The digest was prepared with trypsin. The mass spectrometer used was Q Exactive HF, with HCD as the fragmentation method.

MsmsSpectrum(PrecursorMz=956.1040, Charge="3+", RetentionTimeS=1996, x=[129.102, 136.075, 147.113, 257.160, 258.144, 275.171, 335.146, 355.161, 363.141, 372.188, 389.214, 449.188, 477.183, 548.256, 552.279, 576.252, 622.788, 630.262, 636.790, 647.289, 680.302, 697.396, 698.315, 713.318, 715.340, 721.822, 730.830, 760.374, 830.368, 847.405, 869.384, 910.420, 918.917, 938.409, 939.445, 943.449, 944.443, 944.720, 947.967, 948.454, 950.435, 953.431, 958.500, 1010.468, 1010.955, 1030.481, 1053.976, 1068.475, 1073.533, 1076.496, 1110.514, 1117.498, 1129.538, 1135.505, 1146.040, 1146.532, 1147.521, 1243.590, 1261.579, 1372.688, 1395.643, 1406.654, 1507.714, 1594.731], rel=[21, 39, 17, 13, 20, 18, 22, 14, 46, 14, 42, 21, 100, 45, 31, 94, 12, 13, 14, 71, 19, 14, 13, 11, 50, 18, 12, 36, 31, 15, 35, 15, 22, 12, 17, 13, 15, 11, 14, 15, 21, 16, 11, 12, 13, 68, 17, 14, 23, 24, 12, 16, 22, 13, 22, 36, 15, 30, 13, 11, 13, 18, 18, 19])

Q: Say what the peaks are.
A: 147.113 y1, 275.171 y2, 389.214 y3, 552.279 y4, 715.340 y5, 830.368 y6, 943.449 y7, 1030.481 y8, 1129.538 y9, 1243.590 y10, 1406.654 y11, 1507.714 y12, 1594.731 y13, 953.431 y16²⁺, 1010.468 y18²⁺, 1053.976 y19²⁺, 1110.514 y20²⁺, 1146.040 y21²⁺, 363.141 b3, 477.183 b4, 576.252 b5, 647.289 b6, 760.374 b7, 847.405 b8, 1135.505 b12, 636.790 b13²⁺, 680.302 b14²⁺, 730.830 b15²⁺, 869.384 b17²⁺, 918.917 b18²⁺, 1076.496 b21²⁺, 129.102 y1-H2O, 257.160 y2-H2O, 258.144 y2-NH3, 372.188 y3-NH3, 698.315 y5-NH3, 630.262 b6-NH3, 1117.498 b12-H2O, 721.822 b15-H2O²⁺, 335.146 a3, 449.188 a4, 548.256 a5, 950.435 p-NH3³⁺, 136.075 imm(Y), 1146.532 y21²⁺+i

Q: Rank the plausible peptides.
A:
  (pyro)-QNHNVALSGGSSHSTYNVSLDYYNQK (99%)

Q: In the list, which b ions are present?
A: b3, b4, b5, b6, b7, b8, b12, b13, b14, b15, b17, b18 and b21.

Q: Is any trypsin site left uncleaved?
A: The peptide contains none.

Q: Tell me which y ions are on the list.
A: y1, y2, y3, y4, y5, y6, y7, y8, y9, y10, y11, y12, y13, y16, y18, y19, y20 and y21.

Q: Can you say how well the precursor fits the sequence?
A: We calculate m/z 956.1057, so the error is -1.8 ppm.